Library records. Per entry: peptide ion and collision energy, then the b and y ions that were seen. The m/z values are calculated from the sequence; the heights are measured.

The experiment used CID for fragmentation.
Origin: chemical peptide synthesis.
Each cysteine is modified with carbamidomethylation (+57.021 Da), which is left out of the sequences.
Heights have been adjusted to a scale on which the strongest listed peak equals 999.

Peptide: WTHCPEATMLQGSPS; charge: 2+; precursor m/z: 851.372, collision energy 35
288.1343(79) b2
290.1347(34) y3
347.1561(47) y4
425.1932(31) b3
441.6818(12) b7^2+
475.2147(138) y5
492.2056(9) b8^2+
585.2238(99) b4
588.2988(130) y6
614.2679(33) b10^2+
678.2972(108) b11^2+
682.2766(39) b5
706.8079(44) b12^2+
707.8081(43) y13^2+
719.3392(124) y7
750.3239(532) b13^2+
758.3320(19) y14^2+
798.8503(110) b14^2+
811.3192(175) b6
820.3869(172) y8
882.3563(185) b7
891.4241(49) y9
983.4040(162) b8
1020.4666(4) y10
1114.4445(219) b9
1117.5194(130) y11
1227.5286(426) b10
1277.5500(7) y12
1355.5872(423) b11
1412.6085(140) b12
1414.6090(34) y13
1499.6406(999) b13

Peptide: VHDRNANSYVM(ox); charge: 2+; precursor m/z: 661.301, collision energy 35
237.1346(56) b2
265.1216(143) y2
347.1750(1) b6^2+
352.1616(28) b3
404.1964(7) b7^2+
428.1850(59) y3
447.7125(46) b8^2+
508.2627(27) b4
515.2170(171) y4
529.2441(448) b9^2+
543.2377(6) y9^2+
578.7783(999) b10^2+
611.7671(89) y10^2+
622.3056(38) b5
629.2599(241) y5
693.3427(62) b6
700.2971(14) y6
807.3856(136) b7
814.3400(10) y7
894.4177(71) b8
970.4411(35) y8
1057.4810(250) b9
1085.4680(94) y9
1156.5494(227) b10

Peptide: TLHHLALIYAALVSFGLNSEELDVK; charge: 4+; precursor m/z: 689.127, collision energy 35
201.4518(10) b5^3+
215.1390(18) b2
225.1309(7) b6^3+
245.1321(36) b4^2+
246.1812(135) y2
262.8255(8) b7^3+
301.6741(17) b5^2+
302.1711(17) y5^2+
337.1927(21) b6^2+
352.1979(15) b3
361.2082(230) y3
378.5537(7) b10^3+
393.7347(48) b7^2+
402.2328(14) b11^3+
410.2083(42) y7^2+
439.9274(28) b12^3+
450.2767(359) b8^2+
467.2298(75) y8^2+
472.9503(100) b13^3+
474.2922(159) y4
489.2568(55) b4
523.7719(90) y9^2+
531.8083(234) b9^2+
550.9837(43) b15^3+
552.2826(111) y10^2+
567.3269(638) b10^2+
569.9909(375) b16^3+
602.3409(53) b5
602.8455(650) b11^2+
603.3348(443) y5
607.6855(232) b17^3+
625.8168(350) y11^2+
645.6999(148) b18^3+
659.3875(999) b12^2+
669.3328(331) y12^2+
673.3780(129) b6
674.7106(235) b19^3+
708.9218(899) b13^2+
717.7247(75) b20^3+
718.8670(148) y13^2+
732.3774(250) y6
752.4377(615) b14^2+
760.7390(344) b21^3+
775.4091(220) y14^2+
786.4621(119) b7
798.4337(252) b22^3+
801.4371(102) y22^3+
810.9276(92) y15^2+
819.4094(325) y7
825.9719(238) b15^2+
836.7759(638) b23^3+
846.4462(119) y16^2+
847.1234(165) y23^3+
854.4827(971) b16^2+
869.7988(547) b24^3+
884.8181(46) y24^3+
899.5461(175) b8
911.0247(168) b17^2+
927.9778(140) y17^2+
933.4524(391) y8
968.0462(115) b18^2+
984.5198(69) y18^2+
1011.5622(86) b19^2+
1041.0619(22) y19^2+
1046.5364(98) y9
1062.6095(30) b9
1076.0835(46) b20^2+
1076.5804(74) y20^2+
1103.5579(193) y10
1133.6466(43) b10
1140.6047(351) b21^2+
1197.1469(5) b22^2+
1201.6520(4) y22^2+
1204.6837(29) b11
1250.6263(40) y11
1254.6603(133) b23^2+
1317.7678(3) b12
1337.6583(41) y12
1416.8362(2) b13
1436.7268(1) y13
1691.8850(1) y16

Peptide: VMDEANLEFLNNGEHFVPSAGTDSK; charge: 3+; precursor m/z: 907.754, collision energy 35
333.1587(1) y7^2+
346.1431(56) b3
349.1718(10) y3
381.6851(17) y8^2+
431.2193(4) y9^2+
450.2195(9) y4
475.1857(59) b4
507.2409(47) y5
546.2228(75) b5
573.2829(64) y11^2+
578.2780(22) y6
660.2657(92) b6
665.3101(36) y7
666.3149(128) y13^2+
723.3364(168) y14^2+
762.3629(999) y8
773.3498(237) b7
780.3578(734) y15^2+
836.8999(667) y16^2+
857.3805(70) b15^2+
861.4312(145) y9
910.4341(34) y17^2+
1008.4996(67) y10
1028.9753(6) b18^2+
1049.4608(75) b9
1072.4913(16) b19^2+
1108.0099(22) b20^2+
1136.5206(11) b21^2+
1145.5586(97) y11
1162.5449(139) b10
1187.0444(9) b22^2+
1244.5579(31) b23^2+
1274.6012(17) y12
1276.5878(43) b11
1331.6227(17) y13
1390.6307(27) b12
1445.6655(10) y14
1447.6522(3) b13
1559.7085(6) y15
1576.6948(8) b14
1672.7925(3) y16
1819.8610(3) y17
1860.8221(3) b16
1948.9036(1) y18
1959.8905(12) b17

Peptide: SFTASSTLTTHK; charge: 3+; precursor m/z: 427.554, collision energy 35
147.1128(5) y1
193.1133(1) y3^2+
235.1077(192) b2
243.6372(17) y4^2+
284.1717(3) y2
300.1792(10) y5^2+
336.1554(20) b3
385.2194(10) y3
394.2191(4) y7^2+
407.1925(15) b4
437.7351(28) y8^2+
473.2536(113) y9^2+
486.2671(44) y4
523.7775(999) y10^2+
567.7749(10) b11^2+
597.3117(29) y11^2+
599.3511(8) y5
682.3043(4) b7
700.3988(2) y6
787.4308(2) y7
795.3883(1) b8
874.4629(3) y8
997.4836(1) b10

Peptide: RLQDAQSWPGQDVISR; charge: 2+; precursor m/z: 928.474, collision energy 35
262.1510(2) y2
270.1924(9) b2
375.2350(22) y3
398.2510(88) b3
436.2352(1) y8^2+
474.3035(417) y4
493.2462(4) b8^2+
513.2780(695) b4
529.2749(4) y9^2+
570.2833(8) b10^2+
584.3151(46) b5
589.3304(28) y5
634.3126(2) b11^2+
672.3387(2) y12^2+
712.3737(58) b6
717.3890(11) y6
729.8522(7) y13^2+
741.3602(15) b13^2+
774.4105(19) y7
797.9023(9) b14^2+
799.4057(80) b7
841.4183(6) b15^2+
850.4235(15) y15^2+
871.4632(260) y8
985.4850(265) b8
1057.5425(90) y9
1082.5377(11) b9
1139.5592(18) b10
1144.5746(71) y10
1267.6178(52) b11
1272.6332(35) y11
1343.6703(999) y12
1382.6448(554) b12
1458.6971(36) y13
1481.7131(45) b13
1586.7557(18) y14
1594.7972(46) b14
1681.8292(26) b15
1699.8398(46) y15

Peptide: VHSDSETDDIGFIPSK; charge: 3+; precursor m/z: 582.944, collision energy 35
166.1024(1) y3^2+
220.1004(1) b4^2+
234.1448(14) y2
237.1346(4) b2
263.6164(1) b5^2+
296.1787(6) y5^2+
324.1666(3) b3
324.6894(3) y6^2+
328.1377(2) b6^2+
331.1976(330) y3
378.6616(10) b7^2+
381.2314(63) y7^2+
436.1750(26) b8^2+
438.7449(21) y8^2+
439.1936(21) b4
444.2816(128) y4
493.6885(166) b9^2+
496.2584(14) y9^2+
526.2256(6) b5
546.7822(29) y10^2+
550.2305(959) b10^2+
591.3501(139) y5
611.3035(1) y11^2+
648.3715(999) y6
652.2755(261) b12^2+
655.2682(27) b6
708.8175(750) b13^2+
712.3330(3) y13^2+
756.3159(22) b7
757.3439(24) b14^2+
761.4556(48) y7
800.8599(37) b15^2+
871.3428(29) b8
876.4825(21) y8
986.3698(227) b9
991.5095(9) y9
1092.5571(1) y10
1099.4539(5) b10
1156.4753(3) b11
1303.5437(11) b12
1416.6278(1) b13

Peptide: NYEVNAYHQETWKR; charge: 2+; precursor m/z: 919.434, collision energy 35
278.1135(69) b2
303.2139(62) y2
407.1561(254) b3
489.2932(142) y3
492.7541(14) y7^2+
496.2170(10) b8^2+
506.2245(57) b4
560.2463(31) b9^2+
574.2858(63) y8^2+
590.3409(272) y4
609.8044(11) y9^2+
620.2675(39) b5
666.8258(256) y10^2+
675.2914(122) b11^2+
691.3046(176) b6
716.3600(444) y11^2+
719.3835(282) y5
768.3311(9) b12^2+
780.8813(274) y12^2+
832.3786(52) b13^2+
847.4421(556) y6
854.3679(131) b7
862.4130(240) y13^2+
984.5010(999) y7
991.4268(191) b8
1119.4854(136) b9
1147.5643(635) y8
1218.6014(349) y9
1248.5280(172) b10
1332.6444(539) y10
1349.5757(71) b11
1431.7128(127) y11
1535.6550(29) b12
1560.7554(50) y12
1663.7500(150) b13

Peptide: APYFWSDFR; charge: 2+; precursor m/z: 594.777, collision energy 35
169.0972(10) b2
175.1190(13) y1
322.1874(999) y2
332.1605(121) b3
355.6665(3) y5^2+
429.2007(6) y6^2+
437.2143(64) y3
479.2289(168) b4
510.7323(148) y7^2+
524.2463(328) y4
559.2587(592) y8^2+
665.3082(147) b5
710.3256(899) y5
752.3402(21) b6
857.3940(508) y6
867.3672(748) b7
1014.4356(7) b8
1020.4574(342) y7
1117.5101(8) y8

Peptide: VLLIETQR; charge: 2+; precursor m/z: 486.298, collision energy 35
175.1190(16) y1
213.1598(445) b2
267.1375(3) y4^2+
303.1775(39) y2
323.6796(6) y5^2+
326.2438(326) b3
380.2216(219) y6^2+
404.2252(178) y3
436.7636(46) y7^2+
439.3279(223) b4
533.2678(532) y4
568.3705(92) b5
646.3519(604) y5
669.4182(31) b6
759.4359(999) y6
797.4767(23) b7
872.5200(14) y7